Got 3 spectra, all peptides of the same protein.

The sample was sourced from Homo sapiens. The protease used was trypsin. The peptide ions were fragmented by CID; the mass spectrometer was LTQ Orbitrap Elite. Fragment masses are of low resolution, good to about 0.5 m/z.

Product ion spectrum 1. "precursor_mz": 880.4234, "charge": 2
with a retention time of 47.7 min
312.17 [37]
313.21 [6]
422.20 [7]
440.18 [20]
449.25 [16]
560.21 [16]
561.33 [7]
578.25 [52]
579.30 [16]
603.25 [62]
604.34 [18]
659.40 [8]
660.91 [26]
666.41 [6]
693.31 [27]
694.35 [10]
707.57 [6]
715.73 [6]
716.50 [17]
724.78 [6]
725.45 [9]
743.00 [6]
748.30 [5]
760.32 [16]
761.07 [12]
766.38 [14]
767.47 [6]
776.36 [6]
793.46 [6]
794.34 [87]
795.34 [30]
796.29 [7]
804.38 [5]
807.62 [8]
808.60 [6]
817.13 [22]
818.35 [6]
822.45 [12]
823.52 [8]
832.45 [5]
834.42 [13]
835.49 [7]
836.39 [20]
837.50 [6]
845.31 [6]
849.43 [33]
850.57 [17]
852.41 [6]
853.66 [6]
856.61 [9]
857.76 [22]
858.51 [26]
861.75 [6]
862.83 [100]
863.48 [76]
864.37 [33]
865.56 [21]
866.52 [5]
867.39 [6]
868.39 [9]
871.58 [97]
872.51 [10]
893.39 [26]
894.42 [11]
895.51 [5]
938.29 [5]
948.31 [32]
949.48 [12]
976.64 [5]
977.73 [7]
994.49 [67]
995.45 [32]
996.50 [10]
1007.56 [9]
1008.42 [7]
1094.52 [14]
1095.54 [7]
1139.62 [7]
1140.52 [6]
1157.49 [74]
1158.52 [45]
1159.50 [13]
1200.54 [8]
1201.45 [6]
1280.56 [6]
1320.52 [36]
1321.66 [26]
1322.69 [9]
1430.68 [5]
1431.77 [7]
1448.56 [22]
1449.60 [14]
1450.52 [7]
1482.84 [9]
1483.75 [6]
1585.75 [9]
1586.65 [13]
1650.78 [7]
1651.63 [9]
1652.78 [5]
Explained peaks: 449.25 -> y3 | 578.25 -> y4 | 693.31 -> y5 | 794.34 -> y6 | 893.39 -> y7 | 994.49 -> y8 | 1157.49 -> y9 | 1320.52 -> y10 | 660.91 -> y10 2+ | 760.32 -> y12 2+ | 817.13 -> y13 2+ | 440.18 -> b4 | 603.25 -> b5 | 766.38 -> b6 | 867.39 -> b7 | 1585.75 -> b13 | 560.21 -> y4-H2O | 776.36 -> y6-H2O | 1139.62 -> y9-H2O | 422.20 -> b4-H2O | 748.30 -> b6-H2O | 849.43 -> b7-H2O | 312.17 -> y2 or b3 | 1448.56 -> y11 or b12 | 871.58 -> precursor-H2O 2+ | 561.33 -> y4-H2O M+1 | 579.30 -> y4 M+1 | 604.34 -> b5 M+1 | 694.35 -> y5 M+1 | 767.47 -> b6 M+1 | 795.34 -> y6 M+1 | 850.57 -> b7-H2O M+1 | 894.42 -> y7 M+1 | 995.45 -> y8 M+1 | 1158.52 -> y9 M+1 | 1321.66 -> y10 M+1
Shortlist:
#1 (fo)-VLAQYYTVTDEHHR (prob. 85%)
#2 something else (prob. 15%)

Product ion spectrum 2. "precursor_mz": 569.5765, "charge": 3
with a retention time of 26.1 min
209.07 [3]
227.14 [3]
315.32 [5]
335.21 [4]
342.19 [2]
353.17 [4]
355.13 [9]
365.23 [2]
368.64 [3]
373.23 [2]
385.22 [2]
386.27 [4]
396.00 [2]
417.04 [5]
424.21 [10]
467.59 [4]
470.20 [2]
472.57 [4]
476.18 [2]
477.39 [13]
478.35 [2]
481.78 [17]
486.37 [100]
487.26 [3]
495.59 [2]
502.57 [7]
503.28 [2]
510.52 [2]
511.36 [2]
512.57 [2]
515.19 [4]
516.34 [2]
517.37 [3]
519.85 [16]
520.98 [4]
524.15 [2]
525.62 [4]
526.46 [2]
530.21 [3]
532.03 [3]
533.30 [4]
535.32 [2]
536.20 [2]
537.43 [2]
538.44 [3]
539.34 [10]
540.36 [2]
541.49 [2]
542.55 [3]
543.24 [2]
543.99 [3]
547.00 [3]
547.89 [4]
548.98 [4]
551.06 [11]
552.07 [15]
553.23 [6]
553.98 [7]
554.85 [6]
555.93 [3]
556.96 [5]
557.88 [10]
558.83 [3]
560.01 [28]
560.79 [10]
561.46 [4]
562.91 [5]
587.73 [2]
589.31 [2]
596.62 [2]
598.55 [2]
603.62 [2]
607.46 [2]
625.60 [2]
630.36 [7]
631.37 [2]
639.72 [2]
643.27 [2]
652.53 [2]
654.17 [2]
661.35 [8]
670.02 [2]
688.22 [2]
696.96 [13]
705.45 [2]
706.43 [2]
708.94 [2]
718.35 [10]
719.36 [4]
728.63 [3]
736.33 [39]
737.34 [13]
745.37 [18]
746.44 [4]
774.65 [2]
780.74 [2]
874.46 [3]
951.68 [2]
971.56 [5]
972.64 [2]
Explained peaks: 315.32 -> y3 | 386.27 -> y4 | 515.19 -> y5 | 630.36 -> y6 | 874.46 -> y8 | 971.56 -> y9 | 486.37 -> y9 2+ | 551.06 -> y10 2+ | 736.33 -> b7 | 481.78 -> b9 2+ | 539.34 -> b10 2+ | 696.96 -> b13 2+ | 477.39 -> y9-H2O 2+ | 718.35 -> b7-H2O | 745.37 -> y7 or b14 2+ | 516.34 -> y5 M+1 | 631.37 -> y6 M+1 | 719.36 -> b7-H2O M+1 | 737.34 -> b7 M+1 | 972.64 -> y9 M+1
Shortlist:
#1 EHPEGGEPEDDEAPAK (prob. 99%)

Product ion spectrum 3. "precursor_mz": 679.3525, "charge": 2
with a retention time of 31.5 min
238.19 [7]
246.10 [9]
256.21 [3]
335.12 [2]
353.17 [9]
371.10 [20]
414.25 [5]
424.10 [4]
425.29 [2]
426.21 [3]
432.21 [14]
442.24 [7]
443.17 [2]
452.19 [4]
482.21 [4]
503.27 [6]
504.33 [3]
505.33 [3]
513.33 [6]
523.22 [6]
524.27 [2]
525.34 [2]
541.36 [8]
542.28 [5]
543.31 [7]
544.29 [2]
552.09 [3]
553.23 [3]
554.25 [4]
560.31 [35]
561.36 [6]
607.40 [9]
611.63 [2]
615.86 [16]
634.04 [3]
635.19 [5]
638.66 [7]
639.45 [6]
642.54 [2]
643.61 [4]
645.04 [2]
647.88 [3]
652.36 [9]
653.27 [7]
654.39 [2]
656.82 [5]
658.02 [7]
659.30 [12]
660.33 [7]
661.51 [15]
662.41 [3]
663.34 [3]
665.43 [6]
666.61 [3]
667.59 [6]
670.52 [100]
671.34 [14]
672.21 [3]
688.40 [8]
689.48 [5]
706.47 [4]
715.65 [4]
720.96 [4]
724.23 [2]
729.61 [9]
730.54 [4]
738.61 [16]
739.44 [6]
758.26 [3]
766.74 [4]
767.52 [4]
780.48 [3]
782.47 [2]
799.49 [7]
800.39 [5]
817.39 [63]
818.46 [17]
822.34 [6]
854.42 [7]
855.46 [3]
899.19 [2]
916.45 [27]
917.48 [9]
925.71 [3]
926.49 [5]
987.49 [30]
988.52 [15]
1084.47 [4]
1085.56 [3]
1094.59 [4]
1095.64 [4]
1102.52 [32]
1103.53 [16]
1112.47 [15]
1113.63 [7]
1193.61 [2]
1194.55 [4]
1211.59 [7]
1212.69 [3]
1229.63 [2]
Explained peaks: 246.10 -> y2 | 432.21 -> y4 | 560.31 -> y5 | 688.40 -> y6 | 817.39 -> y7 | 916.45 -> y8 | 987.49 -> y9 | 1102.52 -> y10 | 615.86 -> y11 2+ | 256.21 -> b2 | 371.10 -> b3 | 442.24 -> b4 | 541.36 -> b5 | 926.49 -> b8 | 1112.47 -> b10 | 1211.59 -> b11 | 238.19 -> b2-H2O | 353.17 -> b3-H2O | 424.10 -> b4-H2O | 523.22 -> b5-H2O | 652.36 -> b6-H2O | 1094.59 -> b10-H2O | 1193.61 -> b11-H2O | 1194.55 -> b11-NH3 | 513.33 -> a5 | 670.52 -> precursor-H2O 2+ | 443.17 -> b4 M+1 | 561.36 -> y5 M+1 | 818.46 -> y7 M+1 | 917.48 -> y8 M+1 | 988.52 -> y9 M+1 | 1103.53 -> y10 M+1 | 1113.63 -> b10 M+1
Shortlist:
#1 (fo)-VKDAVEQQGEVK (prob. 85%)
#2 something else (prob. 15%)

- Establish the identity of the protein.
  Cell growth-regulating nucleolar protein (LYAR, Q9NX58).

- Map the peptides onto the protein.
  VKDAVEQQGEVK (174-185), EHPEGGEPEDDEAPAK (291-306), VLAQYYTVTDEHHR (336-349).

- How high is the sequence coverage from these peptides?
  Of 379 residues, they cover 42 (11%).